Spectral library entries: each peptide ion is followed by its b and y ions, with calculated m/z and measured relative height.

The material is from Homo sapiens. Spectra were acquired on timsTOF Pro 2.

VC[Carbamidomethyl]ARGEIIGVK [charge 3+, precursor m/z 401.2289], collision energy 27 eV
246.181,46.5 [y2] 260.106,92.9 [b2] 303.203,64.6 [y3] 416.287,63.6 [y4] 471.790,74.8 [y9++] 487.245,9.1 [b4] 528.287,39.4 [b10++] 529.371,10.1 [y5] 551.805,100.0 [y10++] 673.309,79.8 [b6]
715.435,86.9 [y7] 786.393,76.8 [b7] 871.536,49.5 [y8] 899.477,9.1 [b8] 956.498,65.7 [b9]

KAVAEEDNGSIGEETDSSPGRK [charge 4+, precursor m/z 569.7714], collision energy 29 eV
299.208,29.2 [b3] 372.182,14.8 [b7++] 424.217,8.8 [y8++] 429.204,29.2 [b8++] 457.288,42.6 [y4] 457.714,24.1 [b9++] 488.738,21.3 [y9++] 499.287,33.3 [b5] 544.320,29.6 [y5] 553.260,31.0 [y10++]
557.772,60.2 [b11++] 581.770,100.0 [y11++] 628.330,22.2 [b6] 631.352,26.4 [y6] 638.312,42.6 [y12++] 681.828,41.7 [y13++] 710.339,33.3 [y14++] 743.357,62.5 [b7] 746.379,40.7 [y7] 767.361,35.2 [y15++]
824.874,44.0 [y16++] 847.427,11.1 [y8] 857.400,15.7 [b8] 889.395,25.0 [y17++] 914.421,34.3 [b9] 976.469,25.5 [y9] 987.432,22.2 [b20++] 1001.453,4.6 [b10] 1105.512,32.4 [y10] 1162.533,4.6 [y11]
1171.559,9.3 [b12]

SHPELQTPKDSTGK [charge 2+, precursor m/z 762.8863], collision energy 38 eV
225.098,100.0 [b2] 564.278,84.3 [b5] 732.389,84.3 [y7] 793.384,92.8 [b7] 833.436,57.8 [y8] 961.495,79.5 [y9] 1074.579,25.3 [y10] 1203.622,45.8 [y11] 1300.674,31.3 [y12] 1321.638,39.8 [b12]

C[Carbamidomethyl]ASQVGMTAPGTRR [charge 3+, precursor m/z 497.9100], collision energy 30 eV
319.107,100.0 [b3] 445.237,54.7 [y8++] 473.748,88.4 [y9++] 523.282,31.5 [y10++] 546.234,49.7 [b5] 587.311,56.3 [y11++] 630.828,58.0 [y12++] 666.346,25.4 [y13++] 758.427,12.7 [y7] 946.489,29.3 [y9]

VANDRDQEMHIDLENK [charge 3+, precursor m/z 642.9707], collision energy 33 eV
712.815,66.7 [b12++] 731.393,62.1 [y6] 868.452,78.2 [y7] 928.412,100.0 [b8] 1059.452,80.5 [b9]

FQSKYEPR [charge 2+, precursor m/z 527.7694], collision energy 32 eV
272.172,34.7 [y2] 276.134,46.2 [b2] 401.214,48.2 [y3] 491.261,79.9 [b4] 564.278,100.0 [y4] 654.325,25.1 [b5] 692.373,53.3 [y5] 779.405,64.8 [y6] 783.367,28.6 [b6] 907.463,27.6 [y7]

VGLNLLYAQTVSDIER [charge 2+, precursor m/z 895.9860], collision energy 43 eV
384.224,100.0 [b4] 497.308,59.8 [b5] 532.273,76.3 [y4] 610.392,70.1 [b6] 773.456,50.5 [b7] 819.421,44.3 [y7] 947.479,33.0 [y8] 972.551,60.8 [b9] 1018.516,86.6 [y9] 1172.667,9.3 [b11]
1181.580,49.5 [y10] 1294.664,39.2 [y11]

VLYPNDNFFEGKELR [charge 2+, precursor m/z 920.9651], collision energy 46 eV
213.160,76.9 [b2] 288.203,47.9 [y2] 376.223,53.7 [b3] 417.246,92.6 [y3] 602.362,54.5 [y5] 702.346,59.5 [b6] 731.405,28.9 [y6] 816.389,100.0 [b7] 878.473,60.4 [y7] 963.457,40.5 [b8]
1025.542,32.2 [y8] 1139.584,7.4 [y9] 1254.611,37.2 [y10] 1368.654,19.8 [y11] 1424.684,66.9 [b12] 1465.707,67.8 [y12] 1553.727,29.8 [b13] 1628.770,74.4 [y13]

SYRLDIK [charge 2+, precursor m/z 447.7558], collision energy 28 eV
251.103,19.4 [b2] 260.197,26.7 [y2] 407.204,16.5 [b3] 488.308,14.3 [y4] 520.288,2.0 [b4] 635.315,100.0 [b5] 644.409,10.7 [y5] 748.399,15.8 [b6] 807.472,22.3 [y6]